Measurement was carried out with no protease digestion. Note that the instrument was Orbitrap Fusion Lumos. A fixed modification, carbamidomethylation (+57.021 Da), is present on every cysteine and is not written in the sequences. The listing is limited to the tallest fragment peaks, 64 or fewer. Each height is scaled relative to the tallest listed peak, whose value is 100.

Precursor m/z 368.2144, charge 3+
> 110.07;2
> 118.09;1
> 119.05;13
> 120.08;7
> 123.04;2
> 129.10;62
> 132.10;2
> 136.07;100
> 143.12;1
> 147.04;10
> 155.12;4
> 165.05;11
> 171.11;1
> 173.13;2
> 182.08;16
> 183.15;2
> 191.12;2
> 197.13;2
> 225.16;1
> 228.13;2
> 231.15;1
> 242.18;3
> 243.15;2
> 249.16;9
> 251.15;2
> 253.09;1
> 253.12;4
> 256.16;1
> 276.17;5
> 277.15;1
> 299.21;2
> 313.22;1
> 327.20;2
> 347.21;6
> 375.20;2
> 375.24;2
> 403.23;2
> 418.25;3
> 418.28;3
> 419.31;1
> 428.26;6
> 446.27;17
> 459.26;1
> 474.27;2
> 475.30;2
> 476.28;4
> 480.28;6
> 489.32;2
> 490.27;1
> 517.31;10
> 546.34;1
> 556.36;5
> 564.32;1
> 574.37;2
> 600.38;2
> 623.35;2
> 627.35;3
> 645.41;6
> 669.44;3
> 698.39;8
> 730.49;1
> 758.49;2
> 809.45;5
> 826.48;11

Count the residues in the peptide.
9 residues in total.

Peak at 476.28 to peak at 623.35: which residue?
Gap 147.07: phenylalanine (F), residue mass 147.07.

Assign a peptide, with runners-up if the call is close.
YLKAFKVAY
Probability correct: 0.99

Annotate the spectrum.
immonium Y 136.07, int. AFKV 446.27, y1 182.08, y7 826.48, a2 249.16, y6 698.39, immonium F 120.08, int. KAF 347.21, y4 480.28, int. FK 276.17, y7-NH3 809.45, y2 253.12, b4 476.28, y5 627.35, int. LK 242.18, int. KAFK 475.30, int. FKV 375.24, b5 623.35, int. KVA 299.21, int. LKA 313.22, int. VA 171.11, b2 277.15, b4-NH3 459.26, int. VA-CO 143.12

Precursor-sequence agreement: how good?
With a calculated m/z of 368.2147, the error comes to -0.8 ppm.

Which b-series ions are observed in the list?
b2, b4 and b5.

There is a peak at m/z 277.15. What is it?
m/z 277.15 corresponds to b2, i.e. the first 2 residues (YL), charge 1+.

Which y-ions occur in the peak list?
y1, y2, y4, y5, y6 and y7.